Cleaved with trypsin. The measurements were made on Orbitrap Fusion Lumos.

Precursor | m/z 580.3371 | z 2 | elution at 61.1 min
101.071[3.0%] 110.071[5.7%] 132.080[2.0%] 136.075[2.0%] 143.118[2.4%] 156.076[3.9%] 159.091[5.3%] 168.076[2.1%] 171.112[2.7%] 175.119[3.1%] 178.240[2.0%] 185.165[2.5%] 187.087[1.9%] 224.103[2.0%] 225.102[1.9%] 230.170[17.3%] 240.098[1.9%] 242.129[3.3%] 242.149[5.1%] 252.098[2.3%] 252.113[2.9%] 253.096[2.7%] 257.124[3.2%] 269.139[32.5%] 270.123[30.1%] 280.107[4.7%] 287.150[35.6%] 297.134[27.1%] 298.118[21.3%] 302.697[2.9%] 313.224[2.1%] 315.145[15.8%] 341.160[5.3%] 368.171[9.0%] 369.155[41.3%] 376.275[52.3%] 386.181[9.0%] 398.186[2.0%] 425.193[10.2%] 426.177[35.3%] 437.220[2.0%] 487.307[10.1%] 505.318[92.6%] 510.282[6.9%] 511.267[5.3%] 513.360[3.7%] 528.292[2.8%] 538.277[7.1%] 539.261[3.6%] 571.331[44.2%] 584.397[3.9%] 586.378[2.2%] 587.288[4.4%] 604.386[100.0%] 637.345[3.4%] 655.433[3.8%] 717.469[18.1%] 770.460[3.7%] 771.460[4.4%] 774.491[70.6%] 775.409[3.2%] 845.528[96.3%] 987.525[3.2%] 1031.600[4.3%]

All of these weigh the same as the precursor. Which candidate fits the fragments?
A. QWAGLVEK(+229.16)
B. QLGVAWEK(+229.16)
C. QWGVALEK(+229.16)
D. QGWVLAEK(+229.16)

Choose A, QWAGLVEK(+229.16). Matched b and y fragment ions: 9 for A, 4 for B, 5 for C and 3 for D.

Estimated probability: 0.99
Fragment ions:
604.386: y(3)
845.528: y(6)
505.318: y(2)
774.491: y(5)
376.275: y(1)
571.331: p-H2O++
369.155: b(3)-NH3
287.150: a(2)
426.177: b(4)-NH3
297.134: b(2)-H2O
298.118: b(2)-NH3
717.469: y(4)
230.170: tag ion
315.145: b(2)
425.193: b(4)-H2O
487.307: y(2)-H2O
368.171: b(3)-H2O
386.181: b(3)
538.277: b(5)-H2O
159.091: imm W
242.149: int. AGL
1031.600: y(7)
539.261: b(5)-NH3
637.345: b(6)-H2O
101.071: a(1)
171.112: int. GL
143.118: int. GL-CO
586.378: y(3)-H2O